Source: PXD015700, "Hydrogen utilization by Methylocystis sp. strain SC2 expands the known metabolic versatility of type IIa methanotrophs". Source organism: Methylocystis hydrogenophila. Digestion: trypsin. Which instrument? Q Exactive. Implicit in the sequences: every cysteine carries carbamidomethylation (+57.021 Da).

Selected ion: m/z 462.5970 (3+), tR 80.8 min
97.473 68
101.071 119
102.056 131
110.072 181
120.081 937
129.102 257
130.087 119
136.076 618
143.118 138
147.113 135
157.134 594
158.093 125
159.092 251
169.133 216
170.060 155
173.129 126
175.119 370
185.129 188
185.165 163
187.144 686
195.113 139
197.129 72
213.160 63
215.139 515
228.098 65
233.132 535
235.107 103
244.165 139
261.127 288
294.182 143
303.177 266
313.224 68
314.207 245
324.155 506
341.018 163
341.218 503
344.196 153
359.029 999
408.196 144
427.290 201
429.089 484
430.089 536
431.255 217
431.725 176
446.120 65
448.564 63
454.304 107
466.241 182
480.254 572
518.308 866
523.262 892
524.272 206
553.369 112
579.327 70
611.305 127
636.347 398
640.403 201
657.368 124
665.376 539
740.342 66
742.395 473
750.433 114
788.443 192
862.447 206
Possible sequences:
1) TLVIPPELGYGAR | 0.99
PTMs: none; Molecular formula: C64H104N16O18; Mass error: -1.6 ppm; Backbone bonds with an ion: 9 of 12; Protein: Peptidyl-prolyl cis-trans isomerase (F7D13_08795, A0ABX6EHS9); Position in protein: 111-123
Peaks accounted for: y5 = 523.262; a2 = 187.144; imm. Y = 136.076; y9++ = 480.254; b2 = 215.139; int. PPE = 324.155; y6 = 636.347; y1 = 175.119; y3 = 303.177; b3 = 314.207; y8 = 862.447; b4 = 427.290; y4 = 466.241; y8++ = 431.725; imm. E = 102.056; y1-NH3 = 158.093; b2-H2O = 197.129